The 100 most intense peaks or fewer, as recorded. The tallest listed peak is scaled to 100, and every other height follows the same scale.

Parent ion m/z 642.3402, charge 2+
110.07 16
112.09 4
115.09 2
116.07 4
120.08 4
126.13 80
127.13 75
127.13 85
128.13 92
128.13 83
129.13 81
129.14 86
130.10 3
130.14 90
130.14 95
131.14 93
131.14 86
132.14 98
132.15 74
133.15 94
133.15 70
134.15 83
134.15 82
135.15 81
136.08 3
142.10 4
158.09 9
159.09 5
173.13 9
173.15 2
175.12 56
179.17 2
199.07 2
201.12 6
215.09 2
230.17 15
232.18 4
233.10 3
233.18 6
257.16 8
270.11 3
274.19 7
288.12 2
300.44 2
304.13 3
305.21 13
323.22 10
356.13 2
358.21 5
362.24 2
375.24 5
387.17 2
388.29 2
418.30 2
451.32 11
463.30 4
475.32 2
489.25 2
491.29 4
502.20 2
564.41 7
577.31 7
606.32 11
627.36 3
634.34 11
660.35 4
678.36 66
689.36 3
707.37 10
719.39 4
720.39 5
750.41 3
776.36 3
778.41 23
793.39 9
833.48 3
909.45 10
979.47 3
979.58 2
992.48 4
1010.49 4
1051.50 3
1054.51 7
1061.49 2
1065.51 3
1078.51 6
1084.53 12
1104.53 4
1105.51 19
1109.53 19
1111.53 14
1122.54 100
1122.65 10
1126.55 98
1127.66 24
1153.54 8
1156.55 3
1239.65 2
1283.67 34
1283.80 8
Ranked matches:
1. [+304.2071]-WDTAMTVR - 0.99
Modified residues: a TMTpro tag on the N-terminus
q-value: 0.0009
Protein's organism: Homo sapiens
Observed mass: 1282.666 Da
Residues whose order the peaks leave open: none
Ion assignments:
- reporter ion, 132.14
- reporter ion, 130.14
- reporter ion, 133.15
- reporter ion, 131.14
- reporter ion, 128.13
- reporter ion, 130.14
- reporter ion, 129.14
- reporter ion, 131.14
- reporter ion, 127.13
- reporter ion, 128.13
- reporter ion, 134.15
- reporter ion, 134.15
- reporter ion, 129.13
- reporter ion, 135.15
- reporter ion, 126.13
- reporter ion, 127.13
- reporter ion, 132.15
- reporter ion, 133.15
- y6+, 678.36
- y1+, 175.12
- precursor+, 1283.67
- b4+, 778.41
- intact tag, 305.21
- b2+, 606.32
- b5+, 909.45
- b3+, 707.37
- y1-NH3+, 158.09
- y7+, 793.39
- y2-NH3+, 257.16
- y5+, 577.31
- y2+, 274.19
- Imm-W, 159.09
- y3+, 375.24
- y3-NH3+, 358.21
- b6-H2O+, 992.48
- Imm-R-NH3, 112.09
- b6+, 1010.49
- b1+, 491.29
- a1+, 463.30
- y6-H2O+, 660.35
- a4+, 750.41
- int(DTA-H2O), 270.11
- y7-NH3+, 776.36
- int(TAM), 304.13
- b3-H2O+, 689.36
- y4-NH3+, 489.25
- int(DTA), 288.12

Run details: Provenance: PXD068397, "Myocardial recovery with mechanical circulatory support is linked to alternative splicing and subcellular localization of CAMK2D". The sample material stems from Homo sapiens. The study seeks molecular signatures of myocardial recovery (reverse remodeling) after left ventricular assist device support in heart failure. Paired pre- and post-LVAD myocardial samples from responders and non-responders, plus non-failing control hearts, were profiled by RNA-seq and TMT proteomics and phosphoproteomics, with follow-up in rodent cardiomyocytes and engineered heart tissues. Proteins were proteolysed with trypsin. The measurements were made on Q Exactive HF-X. Fragment peaks have been charge-reduced to 1+ wherever their charge could be determined.